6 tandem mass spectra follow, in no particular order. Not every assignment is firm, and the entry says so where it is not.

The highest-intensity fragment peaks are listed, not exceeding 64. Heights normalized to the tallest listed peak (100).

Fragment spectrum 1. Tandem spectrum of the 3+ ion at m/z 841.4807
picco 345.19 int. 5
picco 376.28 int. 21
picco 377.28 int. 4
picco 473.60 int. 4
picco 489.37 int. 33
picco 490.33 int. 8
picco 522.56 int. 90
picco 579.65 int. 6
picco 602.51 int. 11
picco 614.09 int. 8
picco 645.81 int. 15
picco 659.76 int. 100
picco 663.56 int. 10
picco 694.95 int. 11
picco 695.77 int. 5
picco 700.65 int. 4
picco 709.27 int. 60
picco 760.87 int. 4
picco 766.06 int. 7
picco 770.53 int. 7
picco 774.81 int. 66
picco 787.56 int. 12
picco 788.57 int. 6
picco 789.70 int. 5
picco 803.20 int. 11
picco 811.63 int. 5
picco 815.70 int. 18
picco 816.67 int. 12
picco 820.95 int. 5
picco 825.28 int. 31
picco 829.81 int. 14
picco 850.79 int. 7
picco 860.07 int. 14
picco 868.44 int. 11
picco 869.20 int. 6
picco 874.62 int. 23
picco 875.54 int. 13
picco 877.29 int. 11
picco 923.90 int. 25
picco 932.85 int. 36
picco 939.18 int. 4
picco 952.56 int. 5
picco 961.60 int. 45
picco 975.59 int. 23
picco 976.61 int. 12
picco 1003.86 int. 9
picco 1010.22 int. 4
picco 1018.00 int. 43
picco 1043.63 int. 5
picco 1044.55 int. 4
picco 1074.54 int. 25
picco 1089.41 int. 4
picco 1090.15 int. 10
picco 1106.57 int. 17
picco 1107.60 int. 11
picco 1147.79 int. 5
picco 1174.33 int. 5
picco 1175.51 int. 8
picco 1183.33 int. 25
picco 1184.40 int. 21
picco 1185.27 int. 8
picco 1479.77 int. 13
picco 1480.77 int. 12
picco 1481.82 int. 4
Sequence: [TMT6plex]-DLK[TMT6plex]LDNC[Carbamidomethyl]VMTSQGILK[TMT6plex] (0.99)
Error: -0.5 ppm | Cleavages seen: 11 of 15
What each peak is:
| m/z | ion |
|---|---|
| 345.19 | b1 |
| 376.28 | y1 |
| 377.28 | y1 M+1 |
| 489.37 | y2 |
| 490.33 | y2 M+1 |
| 522.56 | b5++ |
| 602.51 | y3 |
| 659.76 | b7++ |
| 709.27 | b8++ |
| 770.53 | y5-NH3 |
| 774.81 | b9++ |
| 787.56 | y5 |
| 788.57 | y5 M+1 |
| 825.28 | b10++ |
| 868.44 | b11++ |
| 874.62 | y6 |
| 875.54 | y6 M+1 |
| 932.85 | b12++ |
| 975.59 | y7 |
| 976.61 | y7 M+1 |
| 1018.00 | b14++ |
| 1043.63 | b5 |
| 1044.55 | b5 M+1 |
| 1074.54 | b15++ |
| 1106.57 | y8 |
| 1107.60 | y8 M+1 |
| 1479.77 | y11 |
| 1480.77 | y11 M+1 |

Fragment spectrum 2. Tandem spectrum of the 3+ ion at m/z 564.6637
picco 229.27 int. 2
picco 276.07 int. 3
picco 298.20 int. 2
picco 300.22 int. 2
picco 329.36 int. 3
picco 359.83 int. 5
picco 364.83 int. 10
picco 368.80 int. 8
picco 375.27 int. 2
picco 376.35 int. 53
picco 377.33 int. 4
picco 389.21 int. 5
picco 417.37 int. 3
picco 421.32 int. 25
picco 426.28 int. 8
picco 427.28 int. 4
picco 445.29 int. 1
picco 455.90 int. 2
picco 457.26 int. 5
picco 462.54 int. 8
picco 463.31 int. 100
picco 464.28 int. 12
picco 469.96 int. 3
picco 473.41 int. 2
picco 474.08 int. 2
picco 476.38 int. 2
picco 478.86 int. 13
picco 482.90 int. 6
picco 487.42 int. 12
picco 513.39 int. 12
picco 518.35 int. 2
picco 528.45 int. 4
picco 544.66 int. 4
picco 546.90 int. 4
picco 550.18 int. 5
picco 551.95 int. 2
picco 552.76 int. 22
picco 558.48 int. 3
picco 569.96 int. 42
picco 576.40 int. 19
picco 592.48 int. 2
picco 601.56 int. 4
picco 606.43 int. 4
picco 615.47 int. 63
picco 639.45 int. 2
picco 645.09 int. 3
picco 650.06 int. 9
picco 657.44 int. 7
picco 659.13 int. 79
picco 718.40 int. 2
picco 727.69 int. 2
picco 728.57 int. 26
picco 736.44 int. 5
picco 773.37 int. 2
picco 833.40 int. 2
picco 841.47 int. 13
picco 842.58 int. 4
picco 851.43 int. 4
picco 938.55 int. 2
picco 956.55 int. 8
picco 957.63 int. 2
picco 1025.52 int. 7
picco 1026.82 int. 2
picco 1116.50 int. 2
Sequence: [TMT6plex]-VQSLALDC[Carbamidomethyl]LSK[TMT6plex] (0.99)
Error: -0.0 ppm | Cleavages seen: 8 of 10
What each peak is:
| m/z | ion |
|---|---|
| 364.83 | b5++ |
| 368.80 | y4++ |
| 376.35 | y1 |
| 377.33 | y1 M+1 |
| 421.32 | b6++ |
| 426.28 | y5++ |
| 457.26 | b2 |
| 463.31 | y2 |
| 464.28 | y2 M+1 |
| 478.86 | b7++ |
| 482.90 | y6++ |
| 576.40 | y3 |
| 606.43 | b9-H2O++ |
| 615.47 | b9++ |
| 650.06 | b10-H2O++ |
| 657.44 | b4 |
| 659.13 | b10++ |
| 718.40 | y4-H2O |
| 728.57 | b5 |
| 736.44 | y4 |
| 841.47 | b6 |
| 842.58 | b6 M+1 |
| 851.43 | y5 |
| 938.55 | b7-H2O |
| 956.55 | b7 |
| 957.63 | b7 M+1 |
| 1116.50 | b8 |

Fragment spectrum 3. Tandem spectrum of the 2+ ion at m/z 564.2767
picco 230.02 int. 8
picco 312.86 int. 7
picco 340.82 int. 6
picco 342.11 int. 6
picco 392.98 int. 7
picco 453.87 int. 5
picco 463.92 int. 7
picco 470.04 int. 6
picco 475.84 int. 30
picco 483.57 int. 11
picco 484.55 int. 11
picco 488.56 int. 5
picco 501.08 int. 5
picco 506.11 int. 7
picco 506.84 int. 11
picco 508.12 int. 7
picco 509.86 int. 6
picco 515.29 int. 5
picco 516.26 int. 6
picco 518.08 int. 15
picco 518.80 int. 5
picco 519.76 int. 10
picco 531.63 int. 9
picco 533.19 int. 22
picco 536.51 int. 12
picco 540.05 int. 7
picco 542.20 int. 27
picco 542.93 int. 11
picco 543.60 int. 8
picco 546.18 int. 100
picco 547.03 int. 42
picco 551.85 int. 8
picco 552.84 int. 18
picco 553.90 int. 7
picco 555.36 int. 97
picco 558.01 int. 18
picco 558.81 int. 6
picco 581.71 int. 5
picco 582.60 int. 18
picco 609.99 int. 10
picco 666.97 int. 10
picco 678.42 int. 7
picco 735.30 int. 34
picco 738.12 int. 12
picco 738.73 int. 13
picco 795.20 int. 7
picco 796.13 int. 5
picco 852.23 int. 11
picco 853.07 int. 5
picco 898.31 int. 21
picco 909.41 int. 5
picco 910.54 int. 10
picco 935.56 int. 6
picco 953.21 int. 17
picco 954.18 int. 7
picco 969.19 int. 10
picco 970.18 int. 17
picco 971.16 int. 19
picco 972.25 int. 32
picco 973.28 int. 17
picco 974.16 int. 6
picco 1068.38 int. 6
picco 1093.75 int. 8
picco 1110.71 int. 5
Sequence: [TMT6plex]-YGC[Carbamidomethyl]GAGGTR (0.99)
Error: -0.3 ppm | Cleavages seen: 7 of 8
What each peak is:
| m/z | ion |
|---|---|
| 392.98 | b1 |
| 501.08 | y6-NH3 |
| 518.08 | y6 |
| 555.36 | precursor-H2O++ |
| 609.99 | b3 |
| 666.97 | b4 |
| 735.30 | y8 |
| 738.12 | b5 |
| 795.20 | b6 |
| 852.23 | b7 |
| 853.07 | b7 M+1 |
| 953.21 | b8 |
| 954.18 | b8 M+1 |

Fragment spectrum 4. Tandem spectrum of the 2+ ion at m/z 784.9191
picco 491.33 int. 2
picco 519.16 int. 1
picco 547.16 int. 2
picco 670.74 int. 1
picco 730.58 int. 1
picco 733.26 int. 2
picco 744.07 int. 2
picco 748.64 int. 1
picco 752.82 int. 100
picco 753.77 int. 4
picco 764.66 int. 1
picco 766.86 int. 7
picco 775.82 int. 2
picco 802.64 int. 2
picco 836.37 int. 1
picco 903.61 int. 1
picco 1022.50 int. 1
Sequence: no reliable match

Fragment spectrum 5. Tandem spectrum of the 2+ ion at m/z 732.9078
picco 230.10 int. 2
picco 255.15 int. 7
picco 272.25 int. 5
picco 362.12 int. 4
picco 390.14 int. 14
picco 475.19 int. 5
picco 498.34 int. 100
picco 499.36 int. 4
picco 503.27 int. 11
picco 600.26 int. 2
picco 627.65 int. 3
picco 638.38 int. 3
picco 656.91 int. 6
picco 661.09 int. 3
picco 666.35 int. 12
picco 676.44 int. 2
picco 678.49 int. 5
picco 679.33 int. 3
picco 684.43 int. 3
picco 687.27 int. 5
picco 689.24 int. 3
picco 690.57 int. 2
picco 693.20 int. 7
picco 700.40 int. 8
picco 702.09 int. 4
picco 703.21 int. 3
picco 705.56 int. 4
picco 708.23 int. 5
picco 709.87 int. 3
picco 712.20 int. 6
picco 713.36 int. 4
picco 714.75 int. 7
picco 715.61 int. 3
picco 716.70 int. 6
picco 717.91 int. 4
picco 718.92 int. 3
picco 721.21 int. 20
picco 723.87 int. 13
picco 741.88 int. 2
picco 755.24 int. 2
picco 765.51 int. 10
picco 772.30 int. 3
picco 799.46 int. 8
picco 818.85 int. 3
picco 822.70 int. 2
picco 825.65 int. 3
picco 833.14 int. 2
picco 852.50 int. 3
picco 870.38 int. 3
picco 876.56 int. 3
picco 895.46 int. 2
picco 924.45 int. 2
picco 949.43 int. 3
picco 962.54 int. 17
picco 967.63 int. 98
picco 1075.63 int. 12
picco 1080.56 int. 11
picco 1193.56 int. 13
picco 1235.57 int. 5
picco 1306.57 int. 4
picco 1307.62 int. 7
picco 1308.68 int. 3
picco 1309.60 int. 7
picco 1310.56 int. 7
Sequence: [TMT6plex]-C[Carbamidomethyl]IYVSDILPR (0.99)
Error: +0.1 ppm | Cleavages seen: 8 of 9
What each peak is:
| m/z | ion |
|---|---|
| 255.15 | y2-NH3 |
| 272.25 | y2 |
| 362.12 | a1 |
| 390.14 | b1 |
| 498.34 | y4 |
| 499.36 | y4 M+1 |
| 503.27 | b2 |
| 638.38 | a3 |
| 666.35 | b3 |
| 700.40 | y6 |
| 723.87 | precursor-H2O++ |
| 765.51 | b4 |
| 799.46 | y7 |
| 852.50 | b5 |
| 949.43 | b6-H2O |
| 962.54 | y8 |
| 967.63 | b6 |
| 1075.63 | y9 |
| 1080.56 | b7 |
| 1193.56 | b8 |

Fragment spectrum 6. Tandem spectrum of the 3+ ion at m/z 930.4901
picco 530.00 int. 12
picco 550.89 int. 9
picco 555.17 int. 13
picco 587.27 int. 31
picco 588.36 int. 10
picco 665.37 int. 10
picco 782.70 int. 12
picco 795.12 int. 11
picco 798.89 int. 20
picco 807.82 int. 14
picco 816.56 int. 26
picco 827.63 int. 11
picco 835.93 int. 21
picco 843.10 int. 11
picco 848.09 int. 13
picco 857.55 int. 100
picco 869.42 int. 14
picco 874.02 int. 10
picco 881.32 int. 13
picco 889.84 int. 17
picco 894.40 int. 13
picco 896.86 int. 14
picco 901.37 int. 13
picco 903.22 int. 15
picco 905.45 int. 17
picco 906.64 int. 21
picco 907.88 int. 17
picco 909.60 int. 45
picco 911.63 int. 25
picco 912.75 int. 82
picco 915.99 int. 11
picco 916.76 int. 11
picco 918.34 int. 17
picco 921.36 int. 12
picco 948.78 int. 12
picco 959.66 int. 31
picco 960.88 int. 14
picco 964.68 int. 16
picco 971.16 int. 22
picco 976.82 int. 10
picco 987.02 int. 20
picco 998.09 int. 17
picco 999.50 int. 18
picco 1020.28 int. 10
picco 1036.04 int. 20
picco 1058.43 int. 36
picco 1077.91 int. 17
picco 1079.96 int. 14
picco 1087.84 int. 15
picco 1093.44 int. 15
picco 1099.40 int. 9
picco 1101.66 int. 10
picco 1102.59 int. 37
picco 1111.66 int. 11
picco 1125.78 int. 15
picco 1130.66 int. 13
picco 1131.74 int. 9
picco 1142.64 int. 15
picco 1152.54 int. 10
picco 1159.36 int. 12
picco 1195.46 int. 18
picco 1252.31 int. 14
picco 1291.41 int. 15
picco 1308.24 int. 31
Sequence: not identified

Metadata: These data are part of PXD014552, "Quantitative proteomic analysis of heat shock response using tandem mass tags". In terms of species, the sample is from Saccharomyces cerevisiae. Fragments were measured at unit resolution, so match them within 0.5 m/z.